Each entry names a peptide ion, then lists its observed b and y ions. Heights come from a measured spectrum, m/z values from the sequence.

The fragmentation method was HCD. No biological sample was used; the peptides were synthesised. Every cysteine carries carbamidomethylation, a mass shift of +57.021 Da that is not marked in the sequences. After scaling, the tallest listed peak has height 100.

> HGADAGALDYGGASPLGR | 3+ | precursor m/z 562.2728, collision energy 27
175.119 1 y1
195.088 1 b2
221.642 7 y4(2+)
232.140 3 y2
255.109 1 b6(2+)
265.158 4 y5(2+)
266.125 1 b3
290.627 4 b7(2+)
300.677 1 y6(2+)
345.224 2 y3
347.169 13 b8(2+)
357.698 1 y8(2+)
381.152 3 b4
404.683 8 b9(2+)
439.230 8 y9(2+)
442.277 33 y4
452.189 5 b5
486.215 5 b10(2+)
496.743 1 y10(2+)
509.210 13 b6
514.725 10 b11(2+)
529.309 39 y5
543.236 8 b12(2+)
578.755 2 b13(2+)
580.247 73 b7
600.346 15 y6
622.271 1 b14(2+)
657.368 46 y7
693.331 23 b8
714.389 100 y8
808.358 95 b9
877.453 19 y9
971.422 6 b10
992.480 14 y10
1028.443 2 b11
1085.465 5 b12
1105.564 1 y11
1156.502 1 b13
1243.534 1 b14

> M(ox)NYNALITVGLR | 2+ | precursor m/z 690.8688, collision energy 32
175.119 10 y1
262.086 64 b2
288.203 2 y2
345.224 31 y3
425.149 37 b3
444.293 15 y4
539.192 9 b4
545.341 75 y5
610.229 19 b5
658.425 71 y6
723.313 5 b6
771.509 68 y7
836.397 2 b7
842.546 59 y8
937.445 1 b8
956.589 100 y9
1119.652 49 y10
1233.695 11 y11

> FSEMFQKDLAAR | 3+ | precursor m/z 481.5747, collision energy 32
175.119 30 y1
430.277 39 y4
474.767 38 y8(2+)
540.287 39 y9(2+)
545.304 74 y5
604.808 16 y10(2+)
648.324 100 y11(2+)
673.399 52 y6
801.458 36 y7
948.526 19 y8